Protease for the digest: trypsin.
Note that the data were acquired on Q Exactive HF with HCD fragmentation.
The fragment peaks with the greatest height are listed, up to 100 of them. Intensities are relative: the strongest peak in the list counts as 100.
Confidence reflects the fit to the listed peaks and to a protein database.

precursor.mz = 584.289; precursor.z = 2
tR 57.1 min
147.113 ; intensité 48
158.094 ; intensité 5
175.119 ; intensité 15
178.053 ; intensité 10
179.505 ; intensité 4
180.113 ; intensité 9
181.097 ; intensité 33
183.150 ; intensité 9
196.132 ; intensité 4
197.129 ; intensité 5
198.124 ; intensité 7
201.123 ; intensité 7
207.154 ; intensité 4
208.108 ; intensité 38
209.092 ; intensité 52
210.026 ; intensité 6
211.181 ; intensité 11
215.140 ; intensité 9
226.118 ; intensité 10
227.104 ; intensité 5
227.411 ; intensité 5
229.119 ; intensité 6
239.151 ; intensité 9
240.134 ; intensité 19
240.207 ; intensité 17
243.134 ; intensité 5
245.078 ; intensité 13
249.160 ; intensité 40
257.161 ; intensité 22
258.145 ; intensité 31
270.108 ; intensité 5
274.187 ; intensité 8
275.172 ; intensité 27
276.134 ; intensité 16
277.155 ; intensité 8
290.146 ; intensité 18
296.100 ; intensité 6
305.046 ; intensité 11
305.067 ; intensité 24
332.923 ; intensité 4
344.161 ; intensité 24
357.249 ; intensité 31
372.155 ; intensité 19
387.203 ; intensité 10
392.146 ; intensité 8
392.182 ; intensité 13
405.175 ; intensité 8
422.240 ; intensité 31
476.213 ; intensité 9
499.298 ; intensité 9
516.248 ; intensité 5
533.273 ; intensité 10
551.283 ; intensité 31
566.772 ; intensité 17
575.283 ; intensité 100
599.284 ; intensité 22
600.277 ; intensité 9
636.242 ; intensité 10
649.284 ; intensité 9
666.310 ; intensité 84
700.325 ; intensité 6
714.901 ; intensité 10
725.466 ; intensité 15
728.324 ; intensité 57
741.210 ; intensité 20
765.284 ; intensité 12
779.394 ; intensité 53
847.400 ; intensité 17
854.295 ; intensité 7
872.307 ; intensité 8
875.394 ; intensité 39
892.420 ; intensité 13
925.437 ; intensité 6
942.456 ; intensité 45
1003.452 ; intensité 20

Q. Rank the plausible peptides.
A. QPYLDEFQK
Confidence: 0.99

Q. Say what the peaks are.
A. 147.113 is y1, 198.124 is a2, 201.123 is internal LD-CO, 208.108 is b2-H2O, 209.092 is b2-NH3, 226.118 is b2, 229.119 is internal LD, 245.078 is internal DE, 249.160 is internal YL-CO, 257.161 is y2-H2O, 258.145 is y2-NH3, 275.172 is y2, 276.134 is internal FQ, 277.155 is internal YL, 372.155 is b3-NH3, 392.146 is internal DEF, 392.182 is internal YLD, 405.175 is internal EFQ, 422.240 is y3, 533.273 is y4-H2O, 551.283 is y4, 575.283 is prec-H2O²⁺, 599.284 is b5-H2O, 649.284 is y5-NH3, 666.310 is y5, 728.324 is b6-H2O, 779.394 is y6, 875.394 is b7-H2O, 925.437 is y7-NH3, 942.456 is y7, 1003.452 is b8-H2O

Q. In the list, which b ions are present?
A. b2.

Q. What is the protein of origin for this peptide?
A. Apolipoprotein A-I (Apoa1, Q00623), residues 121 to 129 (not unique: other genes encoding it, 1).

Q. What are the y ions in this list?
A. y1, y2, y3, y4, y5, y6 and y7.